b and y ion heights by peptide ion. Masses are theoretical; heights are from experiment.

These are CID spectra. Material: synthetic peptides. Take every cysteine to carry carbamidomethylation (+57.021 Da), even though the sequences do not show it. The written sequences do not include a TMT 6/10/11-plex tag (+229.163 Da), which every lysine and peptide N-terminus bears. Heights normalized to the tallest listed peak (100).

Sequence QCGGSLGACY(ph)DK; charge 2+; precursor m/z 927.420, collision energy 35
- 358.229 ... 12 (b1)
- 376.276 ... 61 (y1)
- 491.303 ... 6 (y2)
- 518.259 ... 11 (b2)
- 568.256 ... 3 (y7++)
- 575.281 ... 7 (b3)
- 611.772 ... 3 (y8++)
- 632.302 ... 13 (b4)
- 640.283 ... 3 (y9++)
- 719.334 ... 18 (b5)
- 734.332 ... 8 (y3)
- 748.809 ... 10 (y11++)
- 832.418 ... 40 (b6)
- 889.440 ... 34 (b7)
- 894.363 ... 100 (y4)
- 960.477 ... 32 (b8)
- 965.400 ... 8 (y5)
- 1022.422 ... 32 (y6)
- 1120.508 ... 9 (b9)
- 1135.506 ... 11 (y7)
- 1222.538 ... 11 (y8)
- 1279.559 ... 3 (y9)
- 1336.581 ... 13 (y10)
- 1363.537 ... 9 (b10)
- 1478.564 ... 48 (b11)
- 1496.611 ... 12 (y11)

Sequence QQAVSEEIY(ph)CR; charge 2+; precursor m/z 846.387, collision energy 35
- 335.150 ... 4 (y2)
- 358.229 ... 39 (b1)
- 475.178 ... 20 (y6++)
- 486.287 ... 46 (b2)
- 557.324 ... 77 (b3)
- 568.228 ... 4 (y8++)
- 578.179 ... 32 (y3)
- 603.747 ... 2 (y9++)
- 656.393 ... 100 (b4)
- 667.776 ... 3 (y10++)
- 691.263 ... 60 (y4)
- 743.425 ... 32 (b5)
- 820.306 ... 11 (y5)
- 872.468 ... 49 (b6)
- 949.349 ... 10 (y6)
- 1001.510 ... 87 (b7)
- 1036.380 ... 96 (y7)
- 1114.594 ... 51 (b8)
- 1135.449 ... 39 (y8)
- 1206.486 ... 37 (y9)
- 1334.545 ... 3 (y10)
- 1357.624 ... 12 (b9)
- 1517.654 ... 14 (b10)

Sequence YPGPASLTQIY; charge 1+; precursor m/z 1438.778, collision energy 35
- 547.308 ... 3 (b3)
- 715.398 ... 7 (b5)
- 724.388 ... 1 (y6)
- 802.430 ... 10 (b6)
- 892.477 ... 3 (y8)
- 915.514 ... 18 (b7)
- 1016.561 ... 13 (b8)
- 1046.552 ... 100 (y10)
- 1144.620 ... 55 (b9)
- 1257.704 ... 86 (b10)

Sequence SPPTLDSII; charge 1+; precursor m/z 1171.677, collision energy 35
- 612.355 ... 4 (b4)
- 725.440 ... 8 (b5)
- 758.429 ... 1 (y7)
- 840.466 ... 57 (b6)
- 855.482 ... 100 (y8)
- 927.498 ... 20 (b7)
- 1040.583 ... 38 (b8)

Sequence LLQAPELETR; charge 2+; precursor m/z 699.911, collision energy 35
- 276.167 ... 74 (y2)
- 343.254 ... 48 (b1)
- 405.209 ... 2 (y3)
- 456.338 ... 41 (b2)
- 518.293 ... 58 (y4)
- 584.397 ... 59 (b3)
- 647.336 ... 2 (y5)
- 655.434 ... 73 (b4)
- 744.389 ... 45 (y6)
- 752.487 ... 1 (b5)
- 815.426 ... 49 (y7)
- 881.529 ... 65 (b6)
- 943.484 ... 44 (y8)
- 994.613 ... 21 (b7)
- 1056.568 ... 72 (y9)
- 1123.656 ... 100 (b8)
- 1224.704 ... 12 (b9)

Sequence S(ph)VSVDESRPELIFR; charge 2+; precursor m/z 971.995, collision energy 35
- 322.187 ... 1 (y2)
- 397.169 ... 5 (b1)
- 435.271 ... 3 (y3)
- 465.780 ... 5 (y7++)
- 496.237 ... 3 (b2)
- 509.296 ... 2 (y8++)
- 548.355 ... 25 (y4)
- 573.817 ... 9 (y9++)
- 583.269 ... 9 (b3)
- 585.274 ... 10 (b8++)
- 631.330 ... 7 (y10++)
- 633.800 ... 8 (b9++)
- 677.398 ... 7 (y5)
- 680.865 ... 7 (y11++)
- 682.337 ... 5 (b4)
- 698.321 ... 10 (b10++)
- 724.381 ... 12 (y12++)
- 754.863 ... 8 (b11++)
- 773.915 ... 19 (y13++)
- 774.451 ... 37 (y6)
- 797.364 ... 39 (b5)
- 811.405 ... 55 (b12++)
- 884.940 ... 28 (b13++)
- 926.407 ... 41 (b6)
- 930.552 ... 100 (y7)
- 1013.439 ... 7 (b7)
- 1017.584 ... 31 (y8)
- 1146.627 ... 60 (y9)
- 1169.540 ... 18 (b8)
- 1261.654 ... 11 (y10)
- 1266.593 ... 3 (b9)
- 1360.722 ... 6 (y11)
- 1395.635 ... 9 (b10)
- 1447.754 ... 8 (y12)
- 1508.719 ... 2 (b11)
- 1546.822 ... 5 (y13)
- 1621.804 ... 3 (b12)
- 1768.872 ... 11 (b13)

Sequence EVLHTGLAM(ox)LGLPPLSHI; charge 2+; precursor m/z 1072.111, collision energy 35
- 356.193 ... 1 (y3)
- 359.213 ... 3 (b1)
- 458.281 ... 4 (b2)
- 547.307 ... 2 (y10++)
- 566.330 ... 7 (y5)
- 571.365 ... 7 (b3)
- 599.329 ... 1 (b9++)
- 663.382 ... 100 (y6)
- 684.381 ... 2 (b11++)
- 708.424 ... 8 (b4)
- 740.923 ... 7 (b12++)
- 776.466 ... 6 (y7)
- 809.472 ... 5 (b5)
- 833.488 ... 10 (y8)
- 837.976 ... 1 (b14++)
- 866.493 ... 2 (b6)
- 893.008 ... 3 (y17++)
- 894.518 ... 7 (b15++)
- 938.034 ... 7 (b16++)
- 946.572 ... 6 (y9)
- 979.577 ... 12 (b7)
- 1006.564 ... 12 (b17++)
- 1050.615 ... 13 (b8)
- 1093.607 ... 5 (y10)
- 1164.645 ... 7 (y11)
- 1197.650 ... 6 (b9)
- 1277.729 ... 2 (y12)
- 1310.734 ... 5 (b10)
- 1334.750 ... 6 (y13)
- 1367.755 ... 4 (b11)
- 1435.798 ... 4 (y14)
- 1480.839 ... 81 (b12)
- 1572.857 ... 4 (y15)
- 1577.892 ... 2 (b13)
- 1674.945 ... 2 (b14)
- 1685.941 ... 4 (y16)
- 1788.029 ... 4 (b15)

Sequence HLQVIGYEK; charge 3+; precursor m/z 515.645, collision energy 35
- 304.690 ... 29 (b3++)
- 334.694 ... 11 (y3++)
- 354.224 ... 100 (b4++)
- 363.205 ... 3 (y4++)
- 367.229 ... 2 (b1)
- 376.276 ... 29 (y1)
- 410.766 ... 31 (b5++)
- 419.747 ... 19 (y5++)
- 439.276 ... 77 (b6++)
- 469.281 ... 4 (y6++)
- 480.313 ... 3 (b2)
- 505.318 ... 33 (y2)
- 520.808 ... 3 (b7++)
- 585.329 ... 38 (b8++)
- 608.372 ... 9 (b3)
- 668.382 ... 23 (y3)
- 707.440 ... 24 (b4)
- 725.403 ... 66 (y4)
- 820.524 ... 6 (b5)
- 838.487 ... 7 (y5)
- 877.546 ... 8 (b6)
- 937.556 ... 1 (y6)

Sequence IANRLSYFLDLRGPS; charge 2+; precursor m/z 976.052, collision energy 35
- 343.254 ... 13 (b1)
- 414.291 ... 2 (b2)
- 416.225 ... 2 (y4)
- 528.334 ... 8 (b3)
- 529.309 ... 68 (y5)
- 597.845 ... 2 (b8++)
- 644.336 ... 5 (y6)
- 654.387 ... 2 (b9++)
- 684.435 ... 4 (b4)
- 711.901 ... 20 (b10++)
- 757.420 ... 5 (y7)
- 768.443 ... 5 (b11++)
- 769.410 ... 69 (y13++)
- 797.519 ... 2 (b5)
- 804.928 ... 1 (y14++)
- 846.493 ... 26 (b12++)
- 875.004 ... 11 (b13++)
- 884.552 ... 3 (b6)
- 904.489 ... 3 (y8)
- 923.530 ... 10 (b14++)
- 1047.615 ... 2 (b7)
- 1067.552 ... 2 (y9)
- 1154.584 ... 2 (y10)
- 1194.683 ... 3 (b8)
- 1267.668 ... 4 (y11)
- 1307.767 ... 3 (b9)
- 1422.794 ... 100 (b10)
- 1423.769 ... 51 (y12)
- 1535.878 ... 2 (b11)